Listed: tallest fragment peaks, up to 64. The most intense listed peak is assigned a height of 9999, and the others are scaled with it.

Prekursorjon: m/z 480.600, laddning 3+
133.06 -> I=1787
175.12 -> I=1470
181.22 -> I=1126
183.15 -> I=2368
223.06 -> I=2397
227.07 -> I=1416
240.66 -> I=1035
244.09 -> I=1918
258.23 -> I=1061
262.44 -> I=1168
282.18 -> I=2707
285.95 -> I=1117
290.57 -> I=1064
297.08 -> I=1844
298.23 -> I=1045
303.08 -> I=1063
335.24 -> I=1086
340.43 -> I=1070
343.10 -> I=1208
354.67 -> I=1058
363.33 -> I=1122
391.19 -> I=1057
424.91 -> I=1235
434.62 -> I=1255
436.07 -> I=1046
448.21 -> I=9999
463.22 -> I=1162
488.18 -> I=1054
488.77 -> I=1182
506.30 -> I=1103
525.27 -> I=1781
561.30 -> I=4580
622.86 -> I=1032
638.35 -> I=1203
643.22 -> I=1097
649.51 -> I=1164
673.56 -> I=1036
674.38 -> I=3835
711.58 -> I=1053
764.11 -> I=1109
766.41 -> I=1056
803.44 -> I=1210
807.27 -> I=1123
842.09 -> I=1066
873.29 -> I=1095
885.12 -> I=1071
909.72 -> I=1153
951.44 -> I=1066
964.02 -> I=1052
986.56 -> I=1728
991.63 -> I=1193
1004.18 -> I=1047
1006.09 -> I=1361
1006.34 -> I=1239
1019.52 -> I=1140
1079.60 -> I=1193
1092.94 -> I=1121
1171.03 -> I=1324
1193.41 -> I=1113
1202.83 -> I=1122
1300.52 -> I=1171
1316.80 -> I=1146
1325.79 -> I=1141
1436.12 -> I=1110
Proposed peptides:
#1 DQPIALQLLGSER [high]
Mods: none | Monoisotopic mass: 1438.7780 Da | Bond coverage: 9 of 12 | Source protein: malate dehydrogenase (NADP(+)) (NADP-mdh, Q9FNS5) | Precursor neutral mass: 1438.778 Da
Peaks accounted for: {"448.21": "y4", "561.30": "y5", "674.38": "y6", "282.18": "PIA internal", "244.09": "b2", "525.27": "b5", "986.56": "y9", "175.12": "y1", "227.07": "b2-NH3", "638.35": "b6", "391.19": "y3", "766.41": "b7"}

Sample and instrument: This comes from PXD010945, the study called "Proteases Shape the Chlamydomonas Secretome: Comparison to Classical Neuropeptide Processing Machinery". organism=Chlamydomonas reinhardtii. Sample conditions: material: soluble secretome of mating gametes; extract: SDS-PAGE gel slice, tryptic digest. The digest was prepared with trypsin. Spectra were acquired on Orbitrap Fusion.